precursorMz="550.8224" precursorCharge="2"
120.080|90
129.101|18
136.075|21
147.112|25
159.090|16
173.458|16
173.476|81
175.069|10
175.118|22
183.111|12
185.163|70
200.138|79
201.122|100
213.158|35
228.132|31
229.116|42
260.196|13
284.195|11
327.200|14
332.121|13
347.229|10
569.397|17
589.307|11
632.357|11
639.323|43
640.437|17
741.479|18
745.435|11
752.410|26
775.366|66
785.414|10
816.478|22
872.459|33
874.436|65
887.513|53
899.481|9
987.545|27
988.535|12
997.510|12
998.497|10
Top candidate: IDMTAPVLIK
Match confidence: almost certain, 99%
Modified residues: none | Bond coverage: 7 of 9 | Neutral mass: 1099.630 Da | Residues whose order the peaks leave open: P6-L8
Assigned peaks:
201.122  a(2)
229.116  b(2)
987.545  y(9)
147.112  y(1)
741.479  y(7)
129.101  y(1)-H2O
569.397  y(5)
640.437  y(6)
260.196  y(2)
Likely also present: VLAALDLTGVK (2+, m/z 550.34): b(2) 213.158, b(3) 284.195, y(6) 632.357, y(7) 745.435, y(8) 816.478, y(9) 887.513

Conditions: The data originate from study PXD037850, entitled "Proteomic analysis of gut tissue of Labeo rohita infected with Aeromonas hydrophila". The analysed material came from Labeo rohita. Sample conditions: material: intestine tissue; treatment: vehicle (PBS injection); time: 48 hours post infection. Proteins were cut into peptides with trypsin. Fragment spectra were generated by HCD and measured on Orbitrap Fusion.